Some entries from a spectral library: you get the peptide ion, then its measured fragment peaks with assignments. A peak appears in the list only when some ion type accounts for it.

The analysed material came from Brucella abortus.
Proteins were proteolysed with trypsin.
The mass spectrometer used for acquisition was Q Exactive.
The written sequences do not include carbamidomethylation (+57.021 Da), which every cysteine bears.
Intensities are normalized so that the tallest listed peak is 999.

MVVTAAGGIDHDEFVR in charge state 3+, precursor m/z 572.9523
175.12 | 214 y_1;
183.11 | 137 VT-H2O internal;
201.12 | 118 VT internal;
203.12 | 999 a_2;
231.12 | 470 b_2;
401.70 | 162 y_6^2;
421.26 | 61 y_3;
459.21 | 50 y_7^2;
544.27 | 64 y_9^2;
550.30 | 192 y_4;
563.77 | 58 y_10-H2O^2;
608.29 | 399 y_11^2;
643.82 | 282 y_12^2;
665.33 | 78 y_5;
694.34 | 203 y_13^2;
802.39 | 388 y_6;
917.40 | 413 y_7;
1087.51 | 141 y_9;
1144.54 | 293 y_10;
1215.57 | 193 y_11;
1286.62 | 127 y_12
Reliability: 99%